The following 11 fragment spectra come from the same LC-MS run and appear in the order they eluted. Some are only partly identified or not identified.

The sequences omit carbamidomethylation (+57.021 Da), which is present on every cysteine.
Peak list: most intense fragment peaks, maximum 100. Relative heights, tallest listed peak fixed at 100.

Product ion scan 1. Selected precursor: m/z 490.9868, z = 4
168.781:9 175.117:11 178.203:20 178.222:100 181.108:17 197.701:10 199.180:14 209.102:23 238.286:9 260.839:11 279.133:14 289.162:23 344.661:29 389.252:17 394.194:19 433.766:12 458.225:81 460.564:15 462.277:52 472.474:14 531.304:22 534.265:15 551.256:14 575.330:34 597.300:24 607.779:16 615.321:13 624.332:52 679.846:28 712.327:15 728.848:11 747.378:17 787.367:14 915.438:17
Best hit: HASAPSHVQPSDSEK[GG]NR (0.99)
Bonds covered: 9 of 16 | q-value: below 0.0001 | Protein match: TBC1 domain family member 4 (TBC1D4, O60343) | Protein positions: 339-355
Peak annotations:
- 458.225: b9++
- 344.661: b7++
- 289.162: y2
- 209.102: b2
- 531.304: y3
- 394.194: b8++
- 747.378: y5
- 915.438: b9
- 181.108: a2
- 607.779: b12++
- 551.256: b6
- 175.117: y1

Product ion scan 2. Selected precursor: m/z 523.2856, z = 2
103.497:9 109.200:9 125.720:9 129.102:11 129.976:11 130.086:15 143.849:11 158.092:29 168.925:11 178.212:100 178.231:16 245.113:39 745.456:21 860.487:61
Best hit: NADGK[GG]LSVK (0.90)
Bonds covered: 2 of 8 | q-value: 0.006 | Protein match: Costars family protein ABRACL (ABRACL, Q9P1F3) | Protein positions: 21-29
Peak annotations:
- 860.487: y7
- 158.092: a2
- 745.456: y6
- 130.086: y1-NH3
- 129.102: y1-H2O

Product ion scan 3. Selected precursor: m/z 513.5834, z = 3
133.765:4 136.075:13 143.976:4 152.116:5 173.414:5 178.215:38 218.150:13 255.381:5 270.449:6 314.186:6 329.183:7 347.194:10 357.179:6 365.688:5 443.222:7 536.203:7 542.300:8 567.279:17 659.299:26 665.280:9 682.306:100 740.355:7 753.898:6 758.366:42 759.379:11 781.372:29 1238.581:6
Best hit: not identified

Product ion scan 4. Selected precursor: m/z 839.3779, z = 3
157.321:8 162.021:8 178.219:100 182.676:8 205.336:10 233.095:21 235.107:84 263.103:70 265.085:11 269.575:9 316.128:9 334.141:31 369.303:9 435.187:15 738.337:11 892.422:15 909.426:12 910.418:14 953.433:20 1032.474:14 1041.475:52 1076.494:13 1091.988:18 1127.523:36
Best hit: TTMTHCSRTTGCSTASGRTWTR (0.60)
Peak annotations:
- 1041.475: y18++
- 334.141: b3
- 1091.988: y19++
- 435.187: b4
- 1032.474: y18-H2O++
- 316.128: b3-H2O

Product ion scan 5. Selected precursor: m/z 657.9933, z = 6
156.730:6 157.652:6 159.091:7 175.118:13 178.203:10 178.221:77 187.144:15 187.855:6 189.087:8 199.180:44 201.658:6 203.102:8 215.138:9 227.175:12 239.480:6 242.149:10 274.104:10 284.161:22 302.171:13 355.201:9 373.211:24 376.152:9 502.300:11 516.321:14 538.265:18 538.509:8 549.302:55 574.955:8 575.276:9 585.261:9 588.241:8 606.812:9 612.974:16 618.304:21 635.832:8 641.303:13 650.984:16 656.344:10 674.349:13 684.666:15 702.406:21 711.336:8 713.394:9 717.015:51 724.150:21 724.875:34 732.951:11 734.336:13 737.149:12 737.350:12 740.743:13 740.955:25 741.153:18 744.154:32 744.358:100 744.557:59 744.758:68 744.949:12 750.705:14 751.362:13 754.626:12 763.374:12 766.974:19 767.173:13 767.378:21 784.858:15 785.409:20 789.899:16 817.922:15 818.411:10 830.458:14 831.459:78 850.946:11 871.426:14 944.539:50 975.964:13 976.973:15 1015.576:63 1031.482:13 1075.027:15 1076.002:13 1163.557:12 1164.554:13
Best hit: LLTGDCQK[GG]NIHLWTPTDGGSWHVDQRPFVGHTR (0.90)
Bonds covered: 11 of 32 | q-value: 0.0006 | Protein match: Glutamate-rich WD repeat-containing protein 1 (GRWD1, Q9BQ67) | Protein positions: 230-262
Peak annotations:
- 549.302: y9++
- 717.015: y19+++
- 199.180: a2
- 724.875: y12++
- 650.984: y17+++
- 817.922: y13++
- 684.666: y18+++
- 1075.027: y19++
- 750.705: y20+++
- 175.118: y1
- 975.964: y17++
- 227.175: b2
- 656.344: y11++
- 606.812: y10++
- 159.091: immonium W

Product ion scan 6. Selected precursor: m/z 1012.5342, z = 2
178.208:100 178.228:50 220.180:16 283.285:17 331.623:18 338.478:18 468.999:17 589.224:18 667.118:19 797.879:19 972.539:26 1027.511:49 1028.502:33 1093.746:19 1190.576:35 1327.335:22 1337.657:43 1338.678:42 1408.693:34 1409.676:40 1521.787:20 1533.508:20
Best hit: IFK[GG]LAFYPNQDGDILR (0.90)
Bonds covered: 5 of 15 | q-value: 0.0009 | Protein match: GTPase-activating protein and VPS9 domain-containing protein 1 (GAPVD1, Q14C86) | Protein positions: 1325-1340
Peak annotations:
- 1027.511: y9
- 1337.657: y11
- 1190.576: y10
- 1408.693: y12
- 1521.787: y13

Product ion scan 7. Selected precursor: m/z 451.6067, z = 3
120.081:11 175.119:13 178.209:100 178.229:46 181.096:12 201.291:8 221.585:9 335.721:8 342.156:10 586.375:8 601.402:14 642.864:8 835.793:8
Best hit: GHFPLSITLVLR (0.90)
Bonds covered: 3 of 11 | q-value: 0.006 | Protein match: Probable ATP-dependent RNA helicase DDX60 (DDX60, Q8IY21) | Protein positions: 1360-1371
Peak annotations:
- 601.402: y5
- 175.119: y1
- 120.081: immonium F
- 342.156: b3

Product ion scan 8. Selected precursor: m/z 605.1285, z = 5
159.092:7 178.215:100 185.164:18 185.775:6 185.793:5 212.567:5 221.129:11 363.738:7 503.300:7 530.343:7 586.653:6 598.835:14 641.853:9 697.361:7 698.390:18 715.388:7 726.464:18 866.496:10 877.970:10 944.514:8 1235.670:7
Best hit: unidentified

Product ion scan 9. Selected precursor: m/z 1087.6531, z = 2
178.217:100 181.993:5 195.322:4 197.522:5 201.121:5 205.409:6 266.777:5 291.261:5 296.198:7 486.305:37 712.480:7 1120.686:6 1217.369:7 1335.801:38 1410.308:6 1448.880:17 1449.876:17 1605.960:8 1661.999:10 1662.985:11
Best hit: unknown

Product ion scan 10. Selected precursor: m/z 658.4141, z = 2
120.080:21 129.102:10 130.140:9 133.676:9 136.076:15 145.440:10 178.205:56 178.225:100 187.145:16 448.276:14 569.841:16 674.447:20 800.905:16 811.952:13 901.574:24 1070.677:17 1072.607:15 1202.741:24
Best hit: ISTINILLSTLK (0.90)
Bonds covered: 4 of 11 | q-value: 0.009 | Protein match: Nucleolar pre-ribosomal-associated protein 1 (URB1, O60287) | Protein positions: 237-248
Peak annotations:
- 1202.741: y11
- 901.574: y8
- 674.447: y6
- 448.276: y4
- 129.102: y1-H2O

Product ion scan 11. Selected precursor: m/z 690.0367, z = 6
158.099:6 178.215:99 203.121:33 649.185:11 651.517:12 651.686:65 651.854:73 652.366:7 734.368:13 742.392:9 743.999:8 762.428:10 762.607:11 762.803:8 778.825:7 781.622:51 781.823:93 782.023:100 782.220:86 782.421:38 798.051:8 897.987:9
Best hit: unassigned

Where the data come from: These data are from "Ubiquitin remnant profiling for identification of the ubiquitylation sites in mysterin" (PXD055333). The biological material was derived from Homo sapiens. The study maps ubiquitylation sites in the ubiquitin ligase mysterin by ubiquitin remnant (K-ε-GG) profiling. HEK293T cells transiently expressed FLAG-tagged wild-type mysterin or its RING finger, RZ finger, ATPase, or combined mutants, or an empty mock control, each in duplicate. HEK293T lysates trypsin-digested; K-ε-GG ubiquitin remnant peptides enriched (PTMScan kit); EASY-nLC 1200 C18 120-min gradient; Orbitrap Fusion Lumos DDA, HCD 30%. Sample conditions: strain: HEK293T; material: cells; genotype: mysterin RING finger mutant (H4014N) overexpression; extract: K-ε-GG ubiquitin remnant peptide enrichment. The digesting enzyme was trypsin. These are HCD spectra acquired on Orbitrap Fusion Lumos.